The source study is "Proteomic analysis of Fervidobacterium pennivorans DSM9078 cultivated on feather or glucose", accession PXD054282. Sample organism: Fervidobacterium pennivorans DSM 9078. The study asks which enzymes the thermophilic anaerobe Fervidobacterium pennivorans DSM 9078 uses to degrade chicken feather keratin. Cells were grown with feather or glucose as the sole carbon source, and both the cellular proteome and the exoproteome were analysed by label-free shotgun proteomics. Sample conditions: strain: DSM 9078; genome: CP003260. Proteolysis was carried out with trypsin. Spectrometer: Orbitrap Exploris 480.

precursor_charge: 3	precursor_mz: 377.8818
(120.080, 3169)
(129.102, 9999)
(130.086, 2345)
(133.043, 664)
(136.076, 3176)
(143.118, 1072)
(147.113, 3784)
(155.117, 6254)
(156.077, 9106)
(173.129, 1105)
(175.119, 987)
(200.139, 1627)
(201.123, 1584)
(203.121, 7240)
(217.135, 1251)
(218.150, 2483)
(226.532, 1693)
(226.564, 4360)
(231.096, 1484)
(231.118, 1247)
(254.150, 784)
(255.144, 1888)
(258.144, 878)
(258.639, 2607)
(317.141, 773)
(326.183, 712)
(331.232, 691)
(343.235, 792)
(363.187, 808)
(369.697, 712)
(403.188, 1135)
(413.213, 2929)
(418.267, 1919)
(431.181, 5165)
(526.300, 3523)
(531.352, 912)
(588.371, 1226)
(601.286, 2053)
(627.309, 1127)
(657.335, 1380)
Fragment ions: y1 = 147.113 | y2 = 218.150 | y3 = 331.232 | y4 = 418.267 | y5 = 531.352 | y6 = 588.371 | b2 = 317.141 | b3 = 431.181 | b5 = 601.286 | y1-H2O = 129.102 | y1-NH3 = 130.086 | y2-H2O = 200.139 | y2-NH3 = 201.123 | a1 = 133.043 | a3 = 403.188 | internal GLS = 258.144
ID: C(cam)RNIGLSLAK, 99%
Modified residues: carbamidomethylation on C1 | Chemical formula: C47H86N16O14S | Theoretical neutral mass: 1130.6230 Da | Intensity explained: 39% | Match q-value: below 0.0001 | Protein: Glycosyl transferase (Ferpe_0112, H9U9T0) | Protein positions: 75-84